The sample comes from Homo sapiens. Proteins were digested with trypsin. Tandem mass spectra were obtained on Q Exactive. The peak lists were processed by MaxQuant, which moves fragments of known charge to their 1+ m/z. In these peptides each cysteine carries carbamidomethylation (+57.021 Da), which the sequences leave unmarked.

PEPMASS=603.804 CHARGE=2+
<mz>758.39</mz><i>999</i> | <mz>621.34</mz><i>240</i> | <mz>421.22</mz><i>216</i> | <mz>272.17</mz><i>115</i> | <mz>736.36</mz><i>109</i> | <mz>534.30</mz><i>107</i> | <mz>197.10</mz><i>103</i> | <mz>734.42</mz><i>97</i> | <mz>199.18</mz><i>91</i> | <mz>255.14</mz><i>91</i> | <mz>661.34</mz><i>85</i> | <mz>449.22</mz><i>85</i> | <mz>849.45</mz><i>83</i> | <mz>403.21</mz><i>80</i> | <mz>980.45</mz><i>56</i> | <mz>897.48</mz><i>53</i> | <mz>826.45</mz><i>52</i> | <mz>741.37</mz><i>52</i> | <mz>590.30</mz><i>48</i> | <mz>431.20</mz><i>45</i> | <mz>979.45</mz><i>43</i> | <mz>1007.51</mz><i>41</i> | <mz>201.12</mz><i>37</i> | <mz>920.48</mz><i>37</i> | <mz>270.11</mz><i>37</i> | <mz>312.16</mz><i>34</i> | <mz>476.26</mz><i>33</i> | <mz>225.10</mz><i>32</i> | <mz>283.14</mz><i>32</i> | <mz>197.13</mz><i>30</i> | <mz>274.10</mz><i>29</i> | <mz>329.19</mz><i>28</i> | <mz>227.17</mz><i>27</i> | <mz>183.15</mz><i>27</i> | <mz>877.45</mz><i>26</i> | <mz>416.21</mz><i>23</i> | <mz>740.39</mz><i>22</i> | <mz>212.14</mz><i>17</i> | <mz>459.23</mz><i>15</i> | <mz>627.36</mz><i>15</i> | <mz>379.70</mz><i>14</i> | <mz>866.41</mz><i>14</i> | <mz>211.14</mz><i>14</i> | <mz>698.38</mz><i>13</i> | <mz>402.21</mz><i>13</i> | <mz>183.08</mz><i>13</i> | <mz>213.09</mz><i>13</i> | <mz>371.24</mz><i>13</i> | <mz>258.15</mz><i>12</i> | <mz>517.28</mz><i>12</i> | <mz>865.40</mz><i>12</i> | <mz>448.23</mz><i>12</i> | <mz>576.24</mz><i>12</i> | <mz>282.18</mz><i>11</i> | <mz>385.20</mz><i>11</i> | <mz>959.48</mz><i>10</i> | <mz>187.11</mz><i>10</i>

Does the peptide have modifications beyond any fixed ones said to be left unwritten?
Yes, cyclisation to pyroglutamate on the N-terminus.

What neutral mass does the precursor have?
Subtract 1.00728 from the m/z and multiply the result by 2: 1205.593 Da.

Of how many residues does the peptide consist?
The peptide is 11 residues long.

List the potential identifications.
1. (pyro)-QLSHPANFGPR 99%

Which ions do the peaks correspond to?
- y7, 758.39
- a4, 421.22
- y2, 272.17
- internal-SH-28, 197.10
- y2-17, 255.14
- y6, 661.34
- b4, 449.22
- y7-17, 741.37
- y5, 590.30
- b4-18, 431.20
- internal-LS, 201.12
- y3-17, 312.16
- y4, 476.26
- internal-SH, 225.10
- internal-PAN, 283.14
- a2, 197.13
- y3, 329.19
- y4-17, 459.23
- y7^2+, 379.70
- y8^2+, 448.23